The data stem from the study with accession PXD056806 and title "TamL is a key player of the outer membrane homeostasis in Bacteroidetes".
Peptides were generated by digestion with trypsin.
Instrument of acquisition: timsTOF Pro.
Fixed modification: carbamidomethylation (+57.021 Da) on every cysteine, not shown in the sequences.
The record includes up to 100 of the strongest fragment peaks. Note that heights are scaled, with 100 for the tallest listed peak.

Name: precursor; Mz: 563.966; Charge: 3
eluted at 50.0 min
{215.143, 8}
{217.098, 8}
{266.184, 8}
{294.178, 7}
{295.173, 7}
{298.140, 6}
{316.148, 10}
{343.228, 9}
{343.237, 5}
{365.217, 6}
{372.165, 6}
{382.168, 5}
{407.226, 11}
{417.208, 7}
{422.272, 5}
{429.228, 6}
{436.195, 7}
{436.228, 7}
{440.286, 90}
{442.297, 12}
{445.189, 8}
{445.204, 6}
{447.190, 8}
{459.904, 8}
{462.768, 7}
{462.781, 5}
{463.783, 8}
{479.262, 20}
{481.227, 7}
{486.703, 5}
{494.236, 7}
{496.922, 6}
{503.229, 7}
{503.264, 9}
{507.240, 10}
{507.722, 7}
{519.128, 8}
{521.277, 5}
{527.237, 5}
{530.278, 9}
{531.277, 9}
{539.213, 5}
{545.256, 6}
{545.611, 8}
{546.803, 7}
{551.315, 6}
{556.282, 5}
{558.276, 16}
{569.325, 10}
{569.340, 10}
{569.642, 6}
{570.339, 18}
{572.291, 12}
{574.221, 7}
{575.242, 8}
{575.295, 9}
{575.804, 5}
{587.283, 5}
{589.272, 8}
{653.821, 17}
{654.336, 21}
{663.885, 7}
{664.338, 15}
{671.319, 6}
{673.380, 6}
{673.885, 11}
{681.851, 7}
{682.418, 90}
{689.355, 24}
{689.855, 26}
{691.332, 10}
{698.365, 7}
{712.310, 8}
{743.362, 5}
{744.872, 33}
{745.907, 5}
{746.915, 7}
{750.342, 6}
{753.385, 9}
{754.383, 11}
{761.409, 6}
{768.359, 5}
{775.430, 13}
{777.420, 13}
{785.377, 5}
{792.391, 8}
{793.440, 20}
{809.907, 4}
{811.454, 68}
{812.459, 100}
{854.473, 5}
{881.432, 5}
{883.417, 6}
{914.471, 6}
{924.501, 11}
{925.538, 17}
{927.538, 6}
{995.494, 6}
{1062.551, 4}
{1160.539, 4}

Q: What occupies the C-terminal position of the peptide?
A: It is lysine (K).

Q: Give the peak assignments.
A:
ion	m/z
y3	365.217
y4	479.262
y6	664.338
y7	777.420
y8	924.501
y9^2+	531.277
y12^2+	653.821
y13^2+	689.355
y14^2+	753.385
y15^2+	809.907
y14-NH3^2+	744.872
b3-H2O	295.173
b13-H2O^2+	654.336
parent-NH3^3+	558.276
y13^2+ 13C	689.855

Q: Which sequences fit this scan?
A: ALQAGTSHFLGQNFAK
P(correct): 99%
Other candidates: none close